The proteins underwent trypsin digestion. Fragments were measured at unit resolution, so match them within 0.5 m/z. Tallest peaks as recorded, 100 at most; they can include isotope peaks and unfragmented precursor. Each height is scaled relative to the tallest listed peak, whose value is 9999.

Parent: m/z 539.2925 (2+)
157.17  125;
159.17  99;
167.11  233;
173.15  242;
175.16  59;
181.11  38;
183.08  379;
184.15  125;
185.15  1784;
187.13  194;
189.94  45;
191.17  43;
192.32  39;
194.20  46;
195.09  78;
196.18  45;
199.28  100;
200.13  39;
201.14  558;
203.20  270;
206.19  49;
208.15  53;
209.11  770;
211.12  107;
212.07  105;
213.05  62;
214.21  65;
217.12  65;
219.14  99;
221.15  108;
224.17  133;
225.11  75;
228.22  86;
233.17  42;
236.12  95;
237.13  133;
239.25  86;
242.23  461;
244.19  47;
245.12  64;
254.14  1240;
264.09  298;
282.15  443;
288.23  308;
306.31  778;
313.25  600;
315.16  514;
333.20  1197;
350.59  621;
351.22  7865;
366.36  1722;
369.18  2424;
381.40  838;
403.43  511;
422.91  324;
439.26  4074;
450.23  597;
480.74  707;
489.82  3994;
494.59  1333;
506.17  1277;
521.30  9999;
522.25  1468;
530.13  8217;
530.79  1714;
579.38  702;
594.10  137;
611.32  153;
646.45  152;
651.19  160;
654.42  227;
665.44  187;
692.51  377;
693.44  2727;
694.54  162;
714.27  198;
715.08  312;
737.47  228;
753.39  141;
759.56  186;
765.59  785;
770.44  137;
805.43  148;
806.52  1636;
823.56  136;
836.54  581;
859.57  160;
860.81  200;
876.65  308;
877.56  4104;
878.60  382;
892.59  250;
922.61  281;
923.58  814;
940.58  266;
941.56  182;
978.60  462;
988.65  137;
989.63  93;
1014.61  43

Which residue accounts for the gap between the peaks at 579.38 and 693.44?
Measured gap 114.06 versus residue mass 114.04: a match to asparagine (N).

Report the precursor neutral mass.
1076.570 Da, calculated as (m/z − 1.00728) × 2.

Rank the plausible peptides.
- VTALNEHASK(+8)	99%

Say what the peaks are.
173.15 a(2), 201.14 b(2), 242.23 y(2), 254.14 b(3)-H2O, 313.25 y(3), 439.26 y(8)(2+), 450.23 y(4), 489.82 y(9)(2+), 530.13 prec-H2O(2+), 579.38 y(5), 693.44 y(6), 694.54 y(6) iso1, 737.47 a(7), 765.59 b(7), 806.52 y(7), 836.54 b(8), 877.56 y(8), 878.60 y(8) iso1, 923.58 b(9), 978.60 y(9)

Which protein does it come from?
RQC P-site tRNA stabilizing factor (rqcP, A0A2I7Y882), residues 60 to 69; it is shared, with other genes numbering 1.

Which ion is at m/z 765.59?
m/z 765.59 is labelled b(7), which refers to the first 7 residues (VTALNEH), charge 1+.

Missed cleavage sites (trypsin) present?
No site was missed.

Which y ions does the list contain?
y2, y3, y4, y5, y6, y7, y8 and y9.